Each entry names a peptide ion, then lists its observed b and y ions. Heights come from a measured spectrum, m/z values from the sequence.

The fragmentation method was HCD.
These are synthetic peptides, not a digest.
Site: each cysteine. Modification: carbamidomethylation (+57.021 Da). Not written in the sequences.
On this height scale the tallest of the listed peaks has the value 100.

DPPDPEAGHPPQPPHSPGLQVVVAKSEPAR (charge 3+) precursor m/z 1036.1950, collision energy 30
```
- 175.1190: 4 = y1
- 213.0870: 22 = b2
- 310.1397: 16 = b3
- 343.2088: 17 = y3
- 425.1667: 12 = b4
- 472.2514: 3 = y4
- 559.2834: 10 = y5
- 687.3784: 7 = y6
- 722.2991: 3 = b7
- 725.9225: 23 = y14 2+
- 758.4155: 10 = y7
- 769.4385: 11 = y15 2+
- 779.3206: 3 = b8
- 785.3577: 5 = b15 2+
- 828.8737: 10 = b16 2+
- 837.9680: 7 = y16 2+
- 857.4839: 14 = y8
- 886.4943: 3 = y17 2+
- 916.3795: 31 = b9
- 935.0207: 64 = y18 2+
- 956.5524: 11 = y9
- 1026.4822: 6 = b20 2+
- 1047.5764: 8 = y20 2+
- 1055.6207: 9 = y10
- 1096.1028: 100 = y21 2+
- 1125.5505: 4 = b22 2+
- 1164.6322: 5 = y22 2+
- 1183.6793: 8 = y11
- 1193.1429: 7 = y23 2+
- 1228.6615: 6 = y24 2+
- 1238.5437: 10 = b12
- 1341.7091: 24 = y26 2+
- 1353.7849: 3 = y13
- 1399.2227: 6 = y27 2+
- 1447.7490: 11 = y28 2+
- 1450.8376: 39 = y14
- 1537.8696: 8 = y15
```

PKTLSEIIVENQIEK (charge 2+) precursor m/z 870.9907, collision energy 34
```
- 147.1128: 43 = y1
- 226.1550: 100 = b2
- 276.1554: 22 = y2
- 327.2027: 41 = b3
- 389.2395: 14 = y3
- 440.2867: 8 = b4
- 517.2980: 17 = y4
- 527.3188: 7 = b5
- 631.3409: 33 = y5
- 656.3614: 19 = b6
- 676.8746: 8 = b12 2+
- 760.3835: 29 = y6
- 769.4454: 16 = b7
- 859.4520: 34 = y7
- 882.5295: 21 = b8
- 972.5360: 32 = y8
- 981.5979: 11 = b9
- 1085.6201: 20 = y9
- 1214.6627: 13 = y10
- 1301.6947: 25 = y11
- 1352.7421: 9 = b12
- 1414.7788: 11 = y12
- 1515.8264: 11 = y13
```

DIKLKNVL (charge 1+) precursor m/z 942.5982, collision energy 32
```
- 229.1183: 7 = b2
- 345.2133: 4 = y3
- 357.2133: 20 = b3
- 470.2973: 100 = b4
- 473.3082: 60 = y4
- 586.3923: 28 = y5
- 598.3923: 29 = b5
- 712.4352: 36 = b6
- 714.4872: 23 = y6
- 811.5036: 60 = b7
- 827.5713: 10 = y7
```

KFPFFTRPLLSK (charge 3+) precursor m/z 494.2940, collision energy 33
```
- 147.1128: 11 = y1
- 234.1448: 18 = y2
- 276.1707: 10 = b2
- 279.1865: 1 = y5 2+
- 347.2289: 4 = y3
- 373.2234: 1 = b3
- 407.7609: 1 = y7 2+
- 460.3130: 1 = y4
- 462.7581: 1 = b7 2+
- 481.2951: 5 = y8 2+
- 511.2845: 1 = b8 2+
- 520.2918: 1 = b4
- 554.8293: 15 = y9 2+
- 557.3657: 6 = y5
- 567.8266: 1 = b9 2+
- 603.3557: 100 = y10 2+
- 624.3686: 2 = b10 2+
- 667.3602: 1 = b5
- 667.8846: 2 = b11 2+
- 676.8899: 18 = y11 2+
- 713.4669: 2 = y6
- 814.5145: 8 = y7
- 961.5829: 22 = y8
- 1108.6514: 15 = y9
- 1205.7041: 1 = y10
```

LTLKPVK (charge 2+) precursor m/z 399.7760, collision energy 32
```
- 147.1128: 100 = y1
- 215.1390: 19 = b2
- 343.2340: 96 = y3
- 471.3289: 21 = y4
- 584.4130: 19 = y5
- 685.4607: 26 = y6
```

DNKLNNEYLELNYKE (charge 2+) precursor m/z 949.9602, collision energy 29
```
- 148.0604: 4 = y1
- 230.0771: 11 = b2
- 276.1554: 100 = y2
- 358.1721: 29 = b3
- 439.2187: 45 = y3
- 471.2562: 69 = b4
- 552.7697: 3 = b9 2+
- 553.2617: 58 = y4
- 585.2991: 23 = b5
- 617.2910: 11 = b10 2+
- 666.3457: 45 = y5
- 673.8329: 4 = b11 2+
- 699.3420: 11 = b6
- 795.3883: 42 = y6
- 812.3861: 11 = b13 2+
- 828.3846: 17 = b7
- 835.4252: 31 = y13 2+
- 876.4336: 14 = b14 2+
- 892.4467: 30 = y14 2+
- 908.4724: 25 = y7
- 991.4479: 13 = b8
- 1071.5356: 27 = y8
- 1104.5320: 16 = b9
- 1200.5782: 14 = y9
- 1233.5746: 17 = b10
- 1314.6212: 11 = y10
- 1346.6587: 10 = b11
- 1428.6642: 26 = y11
- 1460.7015: 8 = b12
- 1541.7482: 6 = y12
```

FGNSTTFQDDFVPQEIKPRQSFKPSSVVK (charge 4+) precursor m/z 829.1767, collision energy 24
```
- 147.1128: 5 = y1
- 205.0972: 7 = b2
- 246.1812: 3 = y2
- 319.1401: 12 = b3
- 406.1721: 9 = b4
- 507.2198: 4 = b5
- 652.3740: 94 = y17 3+
- 680.3908: 8 = y12 2+
- 685.3967: 6 = y18 3+
- 744.4383: 7 = y13 2+
- 779.3817: 5 = b20 3+
- 800.9803: 4 = y14 2+
- 808.3924: 10 = b21 3+
- 811.1042: 9 = y21 3+
- 853.7903: 22 = y22 3+
- 865.5016: 11 = y15 2+
- 883.3945: 3 = b8
- 902.8132: 28 = y23 3+
- 929.5309: 5 = y16 2+
- 936.4957: 27 = y24 3+
- 970.1783: 11 = y25 3+
- 978.0573: 100 = y17 2+
- 978.5618: 97 = y9
- 999.1890: 10 = y26 3+
- 1027.5914: 6 = y18 2+
- 1056.2104: 5 = y28 3+
- 1056.5314: 8 = b28 3+
- 1113.4484: 8 = b10
- 1216.1526: 7 = y21 2+
- 1260.5167: 7 = b11
```

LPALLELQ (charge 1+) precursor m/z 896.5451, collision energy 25
```
- 147.0764: 2 = y1
- 211.1441: 2 = b2
- 260.1605: 6 = y2
- 282.1812: 14 = b3
- 389.2031: 2 = y3
- 395.2653: 32 = b4
- 502.2871: 8 = y4
- 508.3493: 33 = b5
- 615.3712: 8 = y5
- 637.3920: 100 = b6
- 686.4083: 2 = y6
- 750.4760: 67 = b7
- 783.4611: 8 = y7
```

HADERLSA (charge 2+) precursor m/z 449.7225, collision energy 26
```
- 177.0870: 4 = y2
- 209.1033: 44 = b2
- 305.1406: 8 = b5 2+
- 324.1302: 13 = b3
- 361.6826: 3 = b6 2+
- 405.1987: 17 = b7 2+
- 446.2722: 5 = y4
- 453.1729: 1 = b4
- 575.3148: 40 = y5
- 690.3417: 79 = y6
- 761.3788: 100 = y7
```

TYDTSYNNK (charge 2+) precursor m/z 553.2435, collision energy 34
```
- 147.1128: 24 = y1
- 261.1557: 18 = y2
- 265.1183: 25 = b2
- 375.1987: 27 = y3
- 380.1452: 10 = b3
- 538.2620: 15 = y4
- 625.2940: 21 = y5
- 726.3417: 32 = y6
- 841.3687: 100 = y7
- 1004.4319: 10 = y8
```

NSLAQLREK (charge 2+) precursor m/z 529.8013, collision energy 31
```
- 147.1128: 8 = y1
- 202.0822: 26 = b2
- 276.1554: 3 = y2
- 315.1663: 19 = b3
- 337.2032: 1 = y5 2+
- 372.7218: 7 = y6 2+
- 386.2034: 6 = b4
- 429.2638: 15 = y7 2+
- 432.2565: 12 = y3
- 472.7798: 25 = y8 2+
- 514.2620: 1 = b5
- 545.3406: 19 = y4
- 673.3992: 40 = y5
- 744.4363: 100 = y6
- 783.4471: 5 = b7
- 857.5203: 27 = y7
- 912.4897: 5 = b8
- 944.5524: 5 = y8
```

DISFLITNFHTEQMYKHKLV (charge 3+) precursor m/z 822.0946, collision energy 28
```
- 118.0863: 5 = y1
- 229.1183: 53 = b2
- 231.1703: 10 = y2
- 316.1503: 31 = b3
- 359.2653: 17 = y3
- 463.2187: 23 = b4
- 496.3242: 20 = y4
- 576.3028: 21 = b5
- 624.4191: 8 = y5
- 707.3690: 11 = y11 2+
- 773.8804: 6 = b13 2+
- 780.9032: 10 = y12 2+
- 790.4345: 6 = b7
- 837.9247: 16 = y13 2+
- 888.4485: 78 = y14 2+
- 944.9905: 100 = y15 2+
- 1001.5326: 78 = y16 2+
- 1075.0668: 31 = y17 2+
- 1117.5568: 6 = b18 2+
- 1118.5828: 83 = y18 2+
- 1276.6719: 8 = y10
```

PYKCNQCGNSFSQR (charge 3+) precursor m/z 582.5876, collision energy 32
```
- 175.1190: 18 = y1
- 390.2096: 65 = y3
- 537.2780: 54 = y4
- 624.3100: 73 = y5
- 738.3529: 39 = y6
- 743.3197: 62 = y12 2+
- 795.3744: 100 = y7
- 824.8514: 59 = y13 2+
- 955.4050: 65 = y8
- 1357.5372: 14 = y11
```